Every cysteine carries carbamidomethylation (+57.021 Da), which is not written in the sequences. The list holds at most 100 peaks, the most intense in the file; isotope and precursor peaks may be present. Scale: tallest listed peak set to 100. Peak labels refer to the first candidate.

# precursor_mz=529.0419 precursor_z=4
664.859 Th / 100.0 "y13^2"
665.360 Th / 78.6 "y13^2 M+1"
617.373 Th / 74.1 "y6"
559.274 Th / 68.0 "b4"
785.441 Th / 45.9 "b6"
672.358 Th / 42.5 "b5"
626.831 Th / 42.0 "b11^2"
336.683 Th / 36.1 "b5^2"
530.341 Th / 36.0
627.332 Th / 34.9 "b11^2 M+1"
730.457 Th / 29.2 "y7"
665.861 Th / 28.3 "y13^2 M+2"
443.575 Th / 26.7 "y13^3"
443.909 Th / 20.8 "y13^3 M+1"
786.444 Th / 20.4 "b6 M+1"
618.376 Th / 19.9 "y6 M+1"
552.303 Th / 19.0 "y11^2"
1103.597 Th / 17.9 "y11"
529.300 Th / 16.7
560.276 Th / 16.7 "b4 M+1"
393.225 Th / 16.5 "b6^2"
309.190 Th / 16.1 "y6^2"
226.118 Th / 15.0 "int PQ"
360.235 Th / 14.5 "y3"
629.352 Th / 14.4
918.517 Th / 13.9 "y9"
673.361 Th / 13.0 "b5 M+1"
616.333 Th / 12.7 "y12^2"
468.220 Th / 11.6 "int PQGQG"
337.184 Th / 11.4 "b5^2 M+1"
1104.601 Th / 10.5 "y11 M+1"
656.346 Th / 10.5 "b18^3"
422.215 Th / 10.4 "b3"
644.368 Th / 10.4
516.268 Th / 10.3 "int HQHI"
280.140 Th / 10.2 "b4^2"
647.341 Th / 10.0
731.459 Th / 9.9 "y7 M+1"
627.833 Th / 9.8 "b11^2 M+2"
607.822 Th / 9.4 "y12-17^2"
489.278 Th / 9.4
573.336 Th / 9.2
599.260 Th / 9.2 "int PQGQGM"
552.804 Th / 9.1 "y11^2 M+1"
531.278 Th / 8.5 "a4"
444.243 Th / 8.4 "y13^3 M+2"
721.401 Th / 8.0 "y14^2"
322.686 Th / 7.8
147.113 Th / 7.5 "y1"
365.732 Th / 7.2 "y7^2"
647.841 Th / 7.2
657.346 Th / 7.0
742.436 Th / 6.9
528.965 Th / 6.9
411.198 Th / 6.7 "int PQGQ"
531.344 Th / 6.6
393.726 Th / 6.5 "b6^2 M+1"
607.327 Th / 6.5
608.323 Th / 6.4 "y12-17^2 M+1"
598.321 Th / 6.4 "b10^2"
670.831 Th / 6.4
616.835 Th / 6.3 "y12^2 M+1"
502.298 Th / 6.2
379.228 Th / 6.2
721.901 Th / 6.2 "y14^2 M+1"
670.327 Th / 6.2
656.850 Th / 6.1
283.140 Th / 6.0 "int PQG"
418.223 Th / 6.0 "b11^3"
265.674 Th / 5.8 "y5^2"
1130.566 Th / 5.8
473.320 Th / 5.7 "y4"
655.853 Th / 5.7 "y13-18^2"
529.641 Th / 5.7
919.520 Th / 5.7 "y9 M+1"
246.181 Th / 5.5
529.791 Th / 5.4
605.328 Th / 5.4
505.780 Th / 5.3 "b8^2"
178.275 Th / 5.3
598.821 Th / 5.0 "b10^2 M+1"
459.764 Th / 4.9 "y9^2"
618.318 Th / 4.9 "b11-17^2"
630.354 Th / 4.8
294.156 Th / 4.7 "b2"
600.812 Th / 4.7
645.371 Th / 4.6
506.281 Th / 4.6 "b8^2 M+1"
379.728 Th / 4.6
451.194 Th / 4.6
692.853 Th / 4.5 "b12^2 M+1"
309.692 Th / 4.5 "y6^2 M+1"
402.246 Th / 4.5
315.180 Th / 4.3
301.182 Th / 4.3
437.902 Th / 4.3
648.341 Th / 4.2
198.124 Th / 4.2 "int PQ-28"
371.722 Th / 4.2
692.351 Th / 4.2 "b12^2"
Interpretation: [+43.0058]-IHQHILPQGQGMLSGIGRK
Reliability: high
Other contenders: -
PTMs: carbamylation on the N-terminus | Chemical formula: C91H153N31O25S | Calculated mass: 2112.1375 Da | Mass error: +0.5 ppm | Matched intensity: 80% | Protein match: Nuclear pore complex protein Nup133 (NUP133, Q8WUM0) | Species: Homo sapiens | Precursor neutral mass: 2112.138 Da

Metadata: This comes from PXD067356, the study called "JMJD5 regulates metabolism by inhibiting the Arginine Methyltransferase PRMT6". Species in the dataset: Homo sapiens and Mus musculus. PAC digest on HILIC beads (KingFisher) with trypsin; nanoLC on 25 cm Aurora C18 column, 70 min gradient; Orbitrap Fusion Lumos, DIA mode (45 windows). The sample: genotype: JMJD5 catalytically dead mutant. Digested with trypsin. Acquired on Orbitrap Fusion Lumos with HCD.